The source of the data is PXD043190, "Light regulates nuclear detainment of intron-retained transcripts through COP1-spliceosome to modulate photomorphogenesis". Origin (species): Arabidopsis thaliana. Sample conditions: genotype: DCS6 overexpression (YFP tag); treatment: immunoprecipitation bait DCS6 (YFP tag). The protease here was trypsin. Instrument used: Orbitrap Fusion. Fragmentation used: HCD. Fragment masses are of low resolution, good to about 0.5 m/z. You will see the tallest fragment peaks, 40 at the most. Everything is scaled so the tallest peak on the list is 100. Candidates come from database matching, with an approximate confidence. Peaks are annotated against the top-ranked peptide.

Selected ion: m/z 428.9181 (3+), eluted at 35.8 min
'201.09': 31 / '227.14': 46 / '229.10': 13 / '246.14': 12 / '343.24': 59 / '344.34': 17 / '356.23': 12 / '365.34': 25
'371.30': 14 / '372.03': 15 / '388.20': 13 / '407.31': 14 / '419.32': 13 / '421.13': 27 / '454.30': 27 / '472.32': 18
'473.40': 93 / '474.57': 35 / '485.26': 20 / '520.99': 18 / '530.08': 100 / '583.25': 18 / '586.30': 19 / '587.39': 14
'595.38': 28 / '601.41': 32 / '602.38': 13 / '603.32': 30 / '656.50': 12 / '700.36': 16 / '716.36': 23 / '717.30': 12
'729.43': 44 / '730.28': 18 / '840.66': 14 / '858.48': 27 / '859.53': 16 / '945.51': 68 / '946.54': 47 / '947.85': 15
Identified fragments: 246.14 y2, 343.24 y3, 472.32 y4, 601.41 y5, 729.43 y6, 365.34 y6^2, 858.48 y7, 945.51 y8, 473.40 y8^2, 530.08 y9^2, 586.30 y10^2, 227.14 b2, 407.31 b7^2, 454.30 y4-H2O, 356.23 y6-H2O^2, 602.38 y5+i, 730.28 y6+i, 859.53 y7+i, 946.54 y8+i
Proposed peptide: LILSEKEEPVK
Confidence: near certain
Modifications: none
Formula: C58H101N13O19
Mass error: -0.9 ppm
Matched intensity: 63%
Bond coverage: 9 of 10
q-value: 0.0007
Measured neutral mass: 1283.732 Da